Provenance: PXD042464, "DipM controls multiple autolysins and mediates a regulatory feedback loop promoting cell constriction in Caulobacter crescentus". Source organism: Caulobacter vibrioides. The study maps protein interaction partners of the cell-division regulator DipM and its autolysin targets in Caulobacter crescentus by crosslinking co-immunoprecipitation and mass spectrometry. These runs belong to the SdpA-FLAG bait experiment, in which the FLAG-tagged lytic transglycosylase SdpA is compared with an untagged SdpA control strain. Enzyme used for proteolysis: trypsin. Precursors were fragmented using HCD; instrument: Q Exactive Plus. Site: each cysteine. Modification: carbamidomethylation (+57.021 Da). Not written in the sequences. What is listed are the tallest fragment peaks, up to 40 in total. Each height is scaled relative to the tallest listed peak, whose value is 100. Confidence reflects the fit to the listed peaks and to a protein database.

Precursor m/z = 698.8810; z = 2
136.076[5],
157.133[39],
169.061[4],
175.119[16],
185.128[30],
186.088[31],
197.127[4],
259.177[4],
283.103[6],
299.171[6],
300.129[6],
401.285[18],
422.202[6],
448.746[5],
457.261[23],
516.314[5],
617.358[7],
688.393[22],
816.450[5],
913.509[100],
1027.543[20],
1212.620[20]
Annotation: {"y1": 175.119, "y3": 401.285, "y4": 516.314, "y5": 617.358, "y6": 688.393, "y7": 816.450, "y8": 913.509, "y8++": 457.261, "y9": 1027.543, "y11": 1212.620, "b2": 185.128, "y8-NH3++": 448.746, "a2": 157.133, "int. GQ": 186.088, "int. IGQ": 299.171, "int. GQN": 300.129}
Proposed peptide: AIGQNPQATDLIR
Estimated confidence: near certain, 99%
Molecular formula: C59H101N19O20; Explained intensity: 93%; From protein: Soluble lytic murein transglycosylase SdpA (sdpA, A0A0H3C7P1); Order taken from the database: A1-I2, G3-Q4